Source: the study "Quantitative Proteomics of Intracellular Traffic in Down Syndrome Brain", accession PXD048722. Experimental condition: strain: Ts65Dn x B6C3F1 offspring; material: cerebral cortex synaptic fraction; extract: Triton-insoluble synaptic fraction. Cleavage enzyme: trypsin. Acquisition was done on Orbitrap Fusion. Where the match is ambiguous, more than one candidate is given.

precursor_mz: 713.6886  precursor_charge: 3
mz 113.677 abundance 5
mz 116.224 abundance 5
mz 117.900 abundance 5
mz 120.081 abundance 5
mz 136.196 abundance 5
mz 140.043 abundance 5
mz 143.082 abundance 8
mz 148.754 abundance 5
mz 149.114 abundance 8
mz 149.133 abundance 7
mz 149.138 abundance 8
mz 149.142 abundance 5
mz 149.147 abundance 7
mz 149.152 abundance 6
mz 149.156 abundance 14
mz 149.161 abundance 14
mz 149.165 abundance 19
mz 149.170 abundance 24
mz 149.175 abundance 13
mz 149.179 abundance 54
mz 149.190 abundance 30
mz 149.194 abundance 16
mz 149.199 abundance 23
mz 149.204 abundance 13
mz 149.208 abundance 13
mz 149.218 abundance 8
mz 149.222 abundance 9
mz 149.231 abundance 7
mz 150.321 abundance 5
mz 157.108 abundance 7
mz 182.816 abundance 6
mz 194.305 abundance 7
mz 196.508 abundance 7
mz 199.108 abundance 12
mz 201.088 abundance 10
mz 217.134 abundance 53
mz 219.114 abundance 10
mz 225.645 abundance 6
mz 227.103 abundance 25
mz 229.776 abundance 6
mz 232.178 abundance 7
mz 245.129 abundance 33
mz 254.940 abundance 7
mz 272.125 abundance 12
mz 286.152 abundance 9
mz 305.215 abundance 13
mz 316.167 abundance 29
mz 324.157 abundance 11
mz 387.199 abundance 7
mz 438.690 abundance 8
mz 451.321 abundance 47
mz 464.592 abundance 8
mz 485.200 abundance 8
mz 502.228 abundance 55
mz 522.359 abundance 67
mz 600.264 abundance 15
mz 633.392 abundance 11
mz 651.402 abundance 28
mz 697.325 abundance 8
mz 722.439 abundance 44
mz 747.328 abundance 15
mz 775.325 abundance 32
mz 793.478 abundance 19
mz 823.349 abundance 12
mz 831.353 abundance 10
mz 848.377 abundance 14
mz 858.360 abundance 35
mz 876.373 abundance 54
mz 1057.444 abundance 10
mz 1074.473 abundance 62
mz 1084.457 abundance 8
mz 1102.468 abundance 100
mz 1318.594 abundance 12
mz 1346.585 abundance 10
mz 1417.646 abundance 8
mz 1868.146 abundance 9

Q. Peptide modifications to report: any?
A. Yes. Mods: a TMTpro tag on K17.

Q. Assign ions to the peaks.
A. y1 (451.321), y2 (522.359), y3 (651.402), y4 (722.439), y5 (793.478), b2 (286.152), b3 (387.199), b4 (502.228), b7 (775.325), b8 (876.373), b8^2 (438.690), b10 (1102.468), b11^2 (600.264), b12 (1346.585), y3-H2O (633.392), b4-NH3 (485.200), b8-H2O (858.360), b10-H2O (1084.457), a7 (747.328), a8 (848.377), a10 (1074.473), a12 (1318.594), internal-AA (143.082), internal-TP (199.108), internal-AE (201.088), internal-PF-CO (217.134), internal-FA (219.114), internal-PE (227.103), internal-PF (245.129), internal-AAE (272.125), internal-PFA (316.167), internal-PEP (324.157), imm. F (120.081), cleaved tag (305.215)

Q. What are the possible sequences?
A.
#1 RETDGSETPEPFAAEAK[+304.2071] 99%

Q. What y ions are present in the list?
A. y1, y2, y3, y4 and y5.